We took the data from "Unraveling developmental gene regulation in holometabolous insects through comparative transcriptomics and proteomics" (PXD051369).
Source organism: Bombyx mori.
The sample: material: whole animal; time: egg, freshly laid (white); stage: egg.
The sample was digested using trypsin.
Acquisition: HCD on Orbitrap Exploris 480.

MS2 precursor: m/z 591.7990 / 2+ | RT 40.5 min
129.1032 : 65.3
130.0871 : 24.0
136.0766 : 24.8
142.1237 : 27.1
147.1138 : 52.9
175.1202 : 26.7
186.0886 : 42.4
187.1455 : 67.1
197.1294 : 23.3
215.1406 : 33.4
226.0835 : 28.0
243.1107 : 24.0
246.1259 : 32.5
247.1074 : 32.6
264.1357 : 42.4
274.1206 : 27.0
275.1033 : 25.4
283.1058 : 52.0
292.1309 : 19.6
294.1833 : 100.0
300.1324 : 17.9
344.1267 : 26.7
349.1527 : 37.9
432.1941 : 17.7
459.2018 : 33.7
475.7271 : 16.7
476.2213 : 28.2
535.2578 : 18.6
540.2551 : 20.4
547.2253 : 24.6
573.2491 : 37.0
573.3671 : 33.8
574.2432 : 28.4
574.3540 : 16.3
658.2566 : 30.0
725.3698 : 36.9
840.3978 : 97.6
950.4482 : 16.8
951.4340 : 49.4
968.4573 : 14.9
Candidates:
1) LTQN(+0.98)GKMDFK, 99%
Modified residues: deamidation on N4 | Chemical formula: C51H83N13O17S | Monoisotopic mass: 1181.5751 Da | Matched intensity: 50% | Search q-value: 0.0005 | Precursor neutral mass: 1181.583 Da
Matched peaks: 129.1032 is y1-H2O; 130.0871 is y1-NH3; 147.1138 is y1; 187.1455 is a2; 197.1294 is b2-H2O; 215.1406 is b2; 294.1833 is y2; 432.1941 is int(N(+0.98)GKM); 475.7271 is y8-H2O++; 476.2213 is y8-NH3++; 535.2578 is y9++; 540.2551 is y4; 725.3698 is y6; 840.3978 is y7; 950.4482 is y8-H2O; 951.4340 is y8-NH3; 968.4573 is y8